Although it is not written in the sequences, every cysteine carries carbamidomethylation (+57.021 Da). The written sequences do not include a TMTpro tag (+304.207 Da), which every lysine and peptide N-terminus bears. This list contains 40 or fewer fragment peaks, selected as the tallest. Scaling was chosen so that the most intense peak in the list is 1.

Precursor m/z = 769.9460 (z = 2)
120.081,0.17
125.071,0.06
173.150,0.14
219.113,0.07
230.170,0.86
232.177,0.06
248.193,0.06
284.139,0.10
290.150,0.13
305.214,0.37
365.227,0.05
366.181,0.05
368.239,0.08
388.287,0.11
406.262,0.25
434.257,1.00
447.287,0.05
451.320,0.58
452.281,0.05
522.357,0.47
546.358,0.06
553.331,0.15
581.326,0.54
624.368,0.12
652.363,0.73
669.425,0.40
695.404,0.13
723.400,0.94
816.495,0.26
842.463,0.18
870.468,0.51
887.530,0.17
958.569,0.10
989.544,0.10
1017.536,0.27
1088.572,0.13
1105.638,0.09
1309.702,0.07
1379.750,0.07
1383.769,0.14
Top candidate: EFAAFFAK 99%
PTMs: only the fixed ones
Formula: C63[13C]14H113N11[15N]4O17
Calculated monoisotopic mass: 1537.8790 Da
Intensity explained: 77%
Backbone bonds with an ion: 7 of 7
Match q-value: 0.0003
Taxon: Homo sapiens
Order not fixed by the main ion series: none
Labelled peaks: 434.257 (b1), 723.400 (b4), 652.363 (b3), 451.320 (y1), 581.326 (b2), 870.468 (b5), 522.357 (y2), 669.425 (y3), 305.214 (cleaved tag), 1017.536 (b6), 816.495 (y4), 406.262 (a1), 120.081 (F immonium), 887.530 (y5), 290.150 (int FAA), 695.404 (a4), 1088.572 (b7), 624.368 (a3), 989.544 (a6), 958.569 (y6), 1105.638 (y7), 219.113 (int FA), 366.181 (int AFF)

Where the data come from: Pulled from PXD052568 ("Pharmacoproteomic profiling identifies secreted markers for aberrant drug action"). Sample source (organism): Homo sapiens. Proteolysis was carried out with trypsin.